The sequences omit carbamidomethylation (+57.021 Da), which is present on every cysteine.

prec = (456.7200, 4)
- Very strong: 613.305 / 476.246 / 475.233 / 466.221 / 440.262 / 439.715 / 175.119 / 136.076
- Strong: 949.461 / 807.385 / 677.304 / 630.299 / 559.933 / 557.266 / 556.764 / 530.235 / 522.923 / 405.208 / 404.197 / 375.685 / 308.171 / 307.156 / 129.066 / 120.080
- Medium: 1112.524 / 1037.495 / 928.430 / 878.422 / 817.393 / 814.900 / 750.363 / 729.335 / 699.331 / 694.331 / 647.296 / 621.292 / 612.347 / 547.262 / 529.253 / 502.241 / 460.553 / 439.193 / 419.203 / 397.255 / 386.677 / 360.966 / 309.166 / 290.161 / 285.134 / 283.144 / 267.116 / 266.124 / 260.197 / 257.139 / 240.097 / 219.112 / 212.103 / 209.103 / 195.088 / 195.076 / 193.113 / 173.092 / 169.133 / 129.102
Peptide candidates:
1) EQGLHFYAAGHHATER | very high
Calculated monoisotopic mass: 1822.8499 Da
Precursor mass error: +0.5 ppm
Bond coverage: 12 of 15
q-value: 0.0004
From protein: GTP cyclohydrolase 1 type 2 homolog (ybgI, P0AFP8)
Residues: 205-220
Precursor neutral mass: 1822.851 Da
Assigned peaks: 120.080 F immonium | 129.066 int(AG) | 136.076 Y immonium | 173.092 int(AT) | 175.119 y1 | 195.088 int(GH) | 209.103 int(HA) | 240.097 b2-H2O | 257.139 int(HF-CO) | 266.124 int(AGH) | 283.144 b5 2+ | 285.134 int(HF) | 307.156 y5 2+ | 308.171 int(GLH) | 375.685 y6 2+ | 404.197 y7 2+ | 405.208 y3 | 439.193 int(HATE) | 439.715 y8 2+ | 466.221 y12 3+ | 475.233 y9 2+ | 476.246 y4 | 522.923 y14 3+ | 547.262 b5-H2O | 556.764 y10 2+ | 557.266 y10 2+ M+1 | 613.305 y5 | 621.292 y11-H2O 2+ | 630.299 y11 2+ | 694.331 b6-H2O | 750.363 y6 | 807.385 y7 | 878.422 y8 | 928.430 b8-H2O | 949.461 y9 | 1112.524 y10

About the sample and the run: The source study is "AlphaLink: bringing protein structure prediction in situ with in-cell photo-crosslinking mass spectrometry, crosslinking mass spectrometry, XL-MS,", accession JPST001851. Sample species: Escherichia coli. Experimental condition: run type: fraction series; strain: K12; material: cells; treatment: photo-leucine labelling and in-cell UV crosslinking; dose: 0.75 mM photo-leucine; time: 22 h growth; medium: M9 minimal medium with 0.2% glucose; extract: membrane fraction, crosslinked peptides enriched by SCX and SEC; fraction: SCX20_SEC10. Proteolysis: trypsin. What were the spectra measured on? Orbitrap Fusion Lumos.